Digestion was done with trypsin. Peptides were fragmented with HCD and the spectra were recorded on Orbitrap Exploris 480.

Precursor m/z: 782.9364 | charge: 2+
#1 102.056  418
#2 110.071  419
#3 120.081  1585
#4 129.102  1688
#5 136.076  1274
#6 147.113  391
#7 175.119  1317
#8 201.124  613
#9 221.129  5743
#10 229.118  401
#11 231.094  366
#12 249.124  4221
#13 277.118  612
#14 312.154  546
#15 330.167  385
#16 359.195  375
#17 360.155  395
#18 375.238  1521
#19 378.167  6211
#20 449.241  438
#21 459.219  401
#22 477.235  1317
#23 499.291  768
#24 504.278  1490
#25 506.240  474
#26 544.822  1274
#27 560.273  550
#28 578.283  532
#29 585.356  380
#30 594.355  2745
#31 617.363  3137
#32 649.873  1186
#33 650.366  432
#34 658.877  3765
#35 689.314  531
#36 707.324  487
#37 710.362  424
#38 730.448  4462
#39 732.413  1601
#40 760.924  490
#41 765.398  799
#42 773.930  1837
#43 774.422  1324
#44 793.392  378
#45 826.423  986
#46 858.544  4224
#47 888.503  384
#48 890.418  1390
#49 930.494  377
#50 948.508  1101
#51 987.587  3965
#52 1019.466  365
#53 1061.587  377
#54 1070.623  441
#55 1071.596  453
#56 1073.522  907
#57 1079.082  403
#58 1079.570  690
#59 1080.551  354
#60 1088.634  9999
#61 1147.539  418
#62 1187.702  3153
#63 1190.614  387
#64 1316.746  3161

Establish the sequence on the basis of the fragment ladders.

The 2+ precursor ion, m/z 782.9364, has neutral mass 1563.858 Da.

y series, reading in from the C-terminus, initial value water plus a proton (19.018):
y1 175.119: +156.101 = R
y3 375.238: +200.119 = perhaps L/I + S, or T + V (order unknown)
y4 504.278: +129.040 = E
y5 617.363: +113.085 = L/I
y6 730.448: +113.085 = L/I
y7 858.544: +128.096 = K
y8 987.587: +129.043 = E
y9 1088.634: +101.047 = T
y10 1187.702: +99.068 = V
y11 1316.746: +129.044 = E
Delta (MH+ - last y): 248.12 = perhaps F + T (order unknown)

Reading from the N-terminal end, the b series starts at a proton (1.007):
b2 249.124: +248.117 = perhaps F + T (order unknown)
b3 378.167: +129.043 = E
b4 477.235: +99.068 = V
b5 578.283: +101.048 = T
b6 707.324: +129.041 = E
b8 948.508: +241.184 = perhaps K + L/I (order unknown)
b9 1061.587: +113.079 = L/I

These singly charged ions give only part of the sequence: [248.117 Da]EVTEKLLE[200.119 Da]R. L stands for leucine or isoleucine, which have the same mass.

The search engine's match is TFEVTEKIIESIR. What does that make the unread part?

TF weighs 248.116, for the gap of 248.117.
SI weighs 200.116, for the gap of 200.119.
Calculated mass 1563.851 Da; observed 1563.858 Da.

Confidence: 99%
Fragment ions: 102.056 [imm(E)], 120.081 [imm(F)], 175.119 [y(1)], 201.124 [int VT], 221.129 [a(2)], 229.118 [int EV], 249.124 [b(2)], 277.118 [int FE], 312.154 [int EVT-H2O], 330.167 [int EVT], 359.195 [int TEK], 360.155 [b(3)-H2O], 375.238 [y(3)], 378.167 [b(3)], 449.241 [a(4)], 477.235 [b(4)], 504.278 [y(4)], 544.822 [y(9)(2+)], 560.273 [b(5)-H2O], 578.283 [b(5)], 594.355 [y(10)(2+)], 617.363 [y(5)], 649.873 [y(11)-H2O(2+)], 650.366 [y(11)-NH3(2+)], 658.877 [y(11)(2+)], 689.314 [b(6)-H2O], 707.324 [b(6)], 730.448 [y(6)], 732.413 [y(12)(2+)], 773.930 [prec-H2O(2+)], 774.422 [prec-NH3(2+)], 858.544 [y(7)], 930.494 [b(8)-H2O], 948.508 [b(8)], 987.587 [y(8)], 1061.587 [b(9)], 1070.623 [y(9)-H2O], 1088.634 [y(9)], 1187.702 [y(10)], 1316.746 [y(11)]